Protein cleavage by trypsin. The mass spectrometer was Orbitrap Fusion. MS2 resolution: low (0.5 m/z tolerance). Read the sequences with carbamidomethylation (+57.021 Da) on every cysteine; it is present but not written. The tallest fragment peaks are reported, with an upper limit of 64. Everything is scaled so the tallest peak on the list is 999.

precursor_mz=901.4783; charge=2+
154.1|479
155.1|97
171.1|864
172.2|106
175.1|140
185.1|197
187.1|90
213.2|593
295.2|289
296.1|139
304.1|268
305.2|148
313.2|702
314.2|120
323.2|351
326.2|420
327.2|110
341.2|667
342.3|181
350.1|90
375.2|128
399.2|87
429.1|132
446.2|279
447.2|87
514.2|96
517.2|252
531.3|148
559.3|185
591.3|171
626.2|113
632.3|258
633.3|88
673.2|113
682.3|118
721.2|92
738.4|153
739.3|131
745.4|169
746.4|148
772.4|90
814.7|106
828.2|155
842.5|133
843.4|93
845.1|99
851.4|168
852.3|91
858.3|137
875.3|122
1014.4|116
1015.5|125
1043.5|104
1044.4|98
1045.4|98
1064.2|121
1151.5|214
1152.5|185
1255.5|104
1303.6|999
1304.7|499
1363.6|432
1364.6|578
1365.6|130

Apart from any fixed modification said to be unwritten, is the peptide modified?
No, nothing to report.

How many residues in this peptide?
Peptide length = 15 residues.

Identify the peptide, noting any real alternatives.
IVLIPDHYIFTADER
Reliability: near certain
Competing matches: none

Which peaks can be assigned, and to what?
175.1 (y1 +R), 304.1 (y2 +E), 591.3 (y5 +TAD), 738.4 (y6 +F), 851.4 (y7 +I), 1014.4 (y8 +Y), 1151.5 (y9 +H), 1363.6 (y11 +PD), 682.3 (y11++), 845.1 (y14++ +VLI), 213.2 (b2 +IV), 326.2 (b3 +L), 185.1 (a2), 852.3 (y7 isotope), 1152.5 (y9 isotope)